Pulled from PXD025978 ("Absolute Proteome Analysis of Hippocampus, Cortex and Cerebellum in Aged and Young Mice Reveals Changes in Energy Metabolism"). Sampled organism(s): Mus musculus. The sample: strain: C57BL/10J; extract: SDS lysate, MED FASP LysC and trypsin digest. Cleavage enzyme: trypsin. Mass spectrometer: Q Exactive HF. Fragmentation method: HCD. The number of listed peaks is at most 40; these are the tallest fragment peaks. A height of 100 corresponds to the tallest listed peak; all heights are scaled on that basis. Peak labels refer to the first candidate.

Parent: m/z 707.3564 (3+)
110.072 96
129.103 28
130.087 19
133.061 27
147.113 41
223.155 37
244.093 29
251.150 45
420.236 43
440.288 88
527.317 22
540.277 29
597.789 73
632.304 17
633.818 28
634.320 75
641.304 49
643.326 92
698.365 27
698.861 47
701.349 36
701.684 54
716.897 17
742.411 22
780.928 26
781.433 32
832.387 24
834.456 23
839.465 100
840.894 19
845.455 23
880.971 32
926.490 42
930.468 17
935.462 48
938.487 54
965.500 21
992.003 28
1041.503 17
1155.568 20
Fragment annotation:
- y1 +K, 147.113
- y4 +PPV, 440.288
- y5 +S, 527.317
- y7 +SQ, 742.411
- y8 +P, 839.465
- y8(2+), 420.236
- y9 +S, 926.490
- y11 +ND, 1155.568
- y18(2+), 935.462
- y19(2+) +L, 992.003
- b2 +HL, 251.150
- b8, 834.456
- b9 +M, 965.500
- b10(2+) +N, 540.277
- b11(2+) +D, 597.789
- b12(2+) +S, 641.304
- b16(2+), 840.894
- y1-H2O, 129.103
- y1-NH3, 130.087
- b12-H2O(2+), 632.304
- b16-NH3(2+), 832.387
- a2, 223.155
- p-H2O(3+), 701.349
- p-NH3(3+), 701.684
- imm H, 110.072
Top candidate: HLGRAELGMNDSPSQSPPVK
Reliability: very high
Modifications: none
Backbone bonds with an ion: 11 of 19
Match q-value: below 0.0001
Order not shown by the fragments: G3-G8, S14-Q15, P17-V19